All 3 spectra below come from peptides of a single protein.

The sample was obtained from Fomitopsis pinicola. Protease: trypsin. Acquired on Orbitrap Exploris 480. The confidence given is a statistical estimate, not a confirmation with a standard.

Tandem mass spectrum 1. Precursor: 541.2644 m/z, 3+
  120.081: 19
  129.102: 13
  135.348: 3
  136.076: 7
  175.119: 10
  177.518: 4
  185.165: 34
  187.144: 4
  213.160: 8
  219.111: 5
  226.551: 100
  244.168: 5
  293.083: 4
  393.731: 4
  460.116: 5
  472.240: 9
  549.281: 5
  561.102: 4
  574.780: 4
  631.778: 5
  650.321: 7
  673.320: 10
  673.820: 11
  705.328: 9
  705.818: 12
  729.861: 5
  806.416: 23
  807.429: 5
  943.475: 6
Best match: VLFDGM(ox)HGVTGPYGR
Probability correct: 0.99
Runners-up: none in contention
Marked peaks: 175.119 -> y1, 549.281 -> y5, 650.321 -> y6, 806.416 -> y8, 943.475 -> y9, 472.240 -> y9(2+), 631.778 -> y12(2+), 705.328 -> y13(2+), 213.160 -> b2, 673.320 -> y13-64(2+), 185.165 -> a2, 120.081 -> F immonium, 136.076 -> Y immonium, 673.820 -> y13-64(2+) M+1

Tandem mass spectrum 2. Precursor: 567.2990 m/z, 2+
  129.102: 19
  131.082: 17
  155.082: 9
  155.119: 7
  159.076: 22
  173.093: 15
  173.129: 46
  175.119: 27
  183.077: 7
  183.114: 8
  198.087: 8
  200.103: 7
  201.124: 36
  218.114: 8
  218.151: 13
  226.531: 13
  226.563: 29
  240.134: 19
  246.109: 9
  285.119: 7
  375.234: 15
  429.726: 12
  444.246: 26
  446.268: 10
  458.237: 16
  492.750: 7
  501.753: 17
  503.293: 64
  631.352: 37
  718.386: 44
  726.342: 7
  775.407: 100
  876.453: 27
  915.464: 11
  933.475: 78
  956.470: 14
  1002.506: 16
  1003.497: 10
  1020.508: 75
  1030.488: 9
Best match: LSGTGSQGATVR
Probability correct: 0.99
Runners-up: none in contention
Marked peaks: 175.119 -> y1, 375.234 -> y3, 446.268 -> y4, 503.293 -> y5, 631.352 -> y6, 718.386 -> y7, 775.407 -> y8, 876.453 -> y9, 933.475 -> y10, 1020.508 -> y11, 201.124 -> b2, 429.726 -> y9-18(2+), 915.464 -> y10-18, 458.237 -> y10-18(2+), 501.753 -> y11-18(2+), 183.114 -> b2-18, 240.134 -> b3-18, 173.129 -> a2, 131.082 -> internal GT-28, 155.082 -> internal AT-18, 159.076 -> internal GT, 173.093 -> internal AT, 246.109 -> internal SGT

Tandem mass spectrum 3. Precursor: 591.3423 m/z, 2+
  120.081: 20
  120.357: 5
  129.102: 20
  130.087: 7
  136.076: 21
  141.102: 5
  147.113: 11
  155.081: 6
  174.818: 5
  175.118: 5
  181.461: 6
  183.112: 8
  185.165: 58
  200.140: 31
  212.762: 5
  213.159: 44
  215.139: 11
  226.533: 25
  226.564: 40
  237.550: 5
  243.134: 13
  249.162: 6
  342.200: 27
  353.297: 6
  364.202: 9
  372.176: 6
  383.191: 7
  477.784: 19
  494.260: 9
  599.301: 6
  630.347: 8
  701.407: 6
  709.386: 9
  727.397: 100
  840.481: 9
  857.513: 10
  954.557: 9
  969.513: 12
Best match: VLELPPADLSK
Probability correct: 0.99
Runners-up: none in contention
Marked peaks: 147.113 -> y1, 630.347 -> y6, 727.397 -> y7, 364.202 -> y7(2+), 840.481 -> y8, 969.513 -> y9, 213.159 -> b2, 342.200 -> b3, 129.102 -> y1-18, 130.087 -> y1-17, 709.386 -> y7-18, 185.165 -> a2, 215.139 -> internal LE-28, 243.134 -> internal LE, 494.260 -> internal PPADL

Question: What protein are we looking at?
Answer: phosphoglucomutase (alpha-D-glucose-1,6-bisphosphate-dependent) (FOMPIDRAFT_1022996, S8EFE5, Fomitopsis schrenkii).

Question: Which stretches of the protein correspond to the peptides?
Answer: VLELPPADLSK (156-166), VLFDGMHGVTGPYGR (212-226), LSGTGSQGATVR (505-516).

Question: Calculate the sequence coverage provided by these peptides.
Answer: 38 out of 566 residues (7%).